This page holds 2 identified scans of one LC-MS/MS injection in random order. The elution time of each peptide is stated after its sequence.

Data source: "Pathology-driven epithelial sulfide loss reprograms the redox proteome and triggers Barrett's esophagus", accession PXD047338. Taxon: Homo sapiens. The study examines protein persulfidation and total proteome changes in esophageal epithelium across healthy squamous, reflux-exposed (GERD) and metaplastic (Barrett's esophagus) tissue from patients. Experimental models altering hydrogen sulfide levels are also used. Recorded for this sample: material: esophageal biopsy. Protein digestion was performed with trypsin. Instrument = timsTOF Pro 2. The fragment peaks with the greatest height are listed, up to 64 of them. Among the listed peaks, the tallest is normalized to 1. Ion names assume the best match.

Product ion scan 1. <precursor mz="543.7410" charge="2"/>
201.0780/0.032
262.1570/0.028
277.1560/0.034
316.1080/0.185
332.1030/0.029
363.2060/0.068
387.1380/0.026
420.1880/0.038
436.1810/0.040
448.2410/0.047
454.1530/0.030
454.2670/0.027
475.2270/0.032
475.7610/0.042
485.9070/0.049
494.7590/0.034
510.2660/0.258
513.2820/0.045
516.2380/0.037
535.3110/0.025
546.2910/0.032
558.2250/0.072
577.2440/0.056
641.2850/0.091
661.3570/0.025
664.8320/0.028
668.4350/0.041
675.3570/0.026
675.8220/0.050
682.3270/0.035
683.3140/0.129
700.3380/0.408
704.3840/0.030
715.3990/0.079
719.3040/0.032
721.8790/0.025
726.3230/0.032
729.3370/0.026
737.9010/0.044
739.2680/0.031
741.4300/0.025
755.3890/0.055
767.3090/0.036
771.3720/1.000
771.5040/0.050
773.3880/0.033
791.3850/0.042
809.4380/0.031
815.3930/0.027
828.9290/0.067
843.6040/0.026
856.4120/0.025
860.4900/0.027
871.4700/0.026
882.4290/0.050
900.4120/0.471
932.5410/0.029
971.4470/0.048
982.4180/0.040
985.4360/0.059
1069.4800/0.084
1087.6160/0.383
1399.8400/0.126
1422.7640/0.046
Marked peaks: 316.1080 is b3, 510.2660 is y4, 682.3270 is y5-H2O, 683.3140 is y5-NH3, 700.3380 is y5, 771.3720 is y6, 900.4120 is y7, 971.4470 is y8
What it could be:
#1 DAEAW(kyn)FTSR | highly likely, 90%
Eluted at 56.7 min

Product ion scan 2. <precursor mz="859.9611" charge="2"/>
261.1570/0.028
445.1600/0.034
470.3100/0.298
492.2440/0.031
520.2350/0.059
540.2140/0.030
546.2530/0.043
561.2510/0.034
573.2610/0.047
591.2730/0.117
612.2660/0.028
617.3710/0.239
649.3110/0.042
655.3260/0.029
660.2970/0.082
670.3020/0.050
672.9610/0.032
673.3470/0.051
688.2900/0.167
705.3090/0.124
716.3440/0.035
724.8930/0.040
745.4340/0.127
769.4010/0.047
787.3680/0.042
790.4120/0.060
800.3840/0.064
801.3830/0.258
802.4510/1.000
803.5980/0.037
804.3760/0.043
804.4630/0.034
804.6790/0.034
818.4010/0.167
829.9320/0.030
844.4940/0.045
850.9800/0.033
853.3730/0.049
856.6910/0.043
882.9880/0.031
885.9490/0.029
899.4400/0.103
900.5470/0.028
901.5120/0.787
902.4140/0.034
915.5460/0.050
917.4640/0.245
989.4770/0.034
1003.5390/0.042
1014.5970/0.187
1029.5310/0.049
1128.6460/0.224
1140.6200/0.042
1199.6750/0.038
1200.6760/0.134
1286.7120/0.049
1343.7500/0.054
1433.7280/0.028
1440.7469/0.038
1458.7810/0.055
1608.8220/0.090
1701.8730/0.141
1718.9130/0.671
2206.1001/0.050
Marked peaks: 261.1570 is b2, 470.3100 is y4, 492.2440 is a5, 520.2350 is b5, 573.2610 is b6-H2O, 591.2730 is b6, 617.3710 is y5, 688.2900 is b7-NH3, 705.3090 is b7, 745.4340 is y6, 800.3840 is b8-H2O, 801.3830 is b8-NH3, 802.4510 is y7, 818.4010 is b8, 899.4400 is b9-H2O, 901.5120 is y8, 917.4640 is b9, 1014.5970 is y9, 1128.6460 is y10, 1199.6750 is y11, 1286.7120 is y12, 1343.7500 is y13, 1440.7469 is y14-H2O, 1458.7810 is y14, 1718.9130 is precursor
What it could be:
#1 LFDGSANLVGQFPVVR | almost certain, 99%
Eluted at 105.6 min